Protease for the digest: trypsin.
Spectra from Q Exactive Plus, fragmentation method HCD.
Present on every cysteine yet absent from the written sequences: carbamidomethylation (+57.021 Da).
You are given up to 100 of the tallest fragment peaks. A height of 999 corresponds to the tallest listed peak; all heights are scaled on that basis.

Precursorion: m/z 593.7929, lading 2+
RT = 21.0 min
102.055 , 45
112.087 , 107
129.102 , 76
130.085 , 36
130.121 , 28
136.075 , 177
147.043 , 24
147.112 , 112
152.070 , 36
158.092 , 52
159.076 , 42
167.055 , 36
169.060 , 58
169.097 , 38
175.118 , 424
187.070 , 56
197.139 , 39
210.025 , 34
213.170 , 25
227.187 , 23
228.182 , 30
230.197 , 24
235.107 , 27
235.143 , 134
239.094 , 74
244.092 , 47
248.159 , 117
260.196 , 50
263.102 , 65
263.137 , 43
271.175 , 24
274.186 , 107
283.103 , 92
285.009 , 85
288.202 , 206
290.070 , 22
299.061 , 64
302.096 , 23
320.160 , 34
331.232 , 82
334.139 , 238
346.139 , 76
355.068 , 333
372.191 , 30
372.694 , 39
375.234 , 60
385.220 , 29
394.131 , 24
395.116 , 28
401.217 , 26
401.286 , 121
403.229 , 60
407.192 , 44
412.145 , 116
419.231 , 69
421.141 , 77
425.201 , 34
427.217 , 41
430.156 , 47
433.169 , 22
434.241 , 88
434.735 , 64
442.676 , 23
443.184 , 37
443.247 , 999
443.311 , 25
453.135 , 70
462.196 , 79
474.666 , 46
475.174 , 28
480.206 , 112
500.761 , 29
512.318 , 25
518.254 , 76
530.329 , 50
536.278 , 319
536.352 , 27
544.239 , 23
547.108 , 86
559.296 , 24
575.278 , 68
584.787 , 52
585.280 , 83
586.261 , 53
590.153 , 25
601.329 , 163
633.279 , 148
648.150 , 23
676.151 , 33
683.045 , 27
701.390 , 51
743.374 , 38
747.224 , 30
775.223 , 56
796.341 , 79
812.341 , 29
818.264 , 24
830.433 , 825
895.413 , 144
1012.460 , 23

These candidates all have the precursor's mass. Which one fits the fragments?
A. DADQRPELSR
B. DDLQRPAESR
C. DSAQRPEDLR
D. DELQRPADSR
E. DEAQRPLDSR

A, sequence DADQRPELSR.

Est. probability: 0.95
Alternative assignments: DADQRPESLR 0.05
Annotated peaks, assuming the first: 443.247 y7^2+ | 175.118 y1 | 536.278 y9^2+ | 601.329 y5 | 412.145 b4-18 | 112.087 imm. R-17 | 434.241 y7-18^2+ | 585.280 parent-17^2+ | 434.735 y7-17^2+ | 375.234 y3 | 169.060 b2-18 | 187.070 b2 | 586.261 b5 | 584.787 parent-18^2+ | 158.092 y1-17 | 430.156 b4 | 102.055 imm. E | 159.076 a2 | 427.217 PELS internal | 500.761 y8^2+ | 1012.460 b9 | 302.096 b3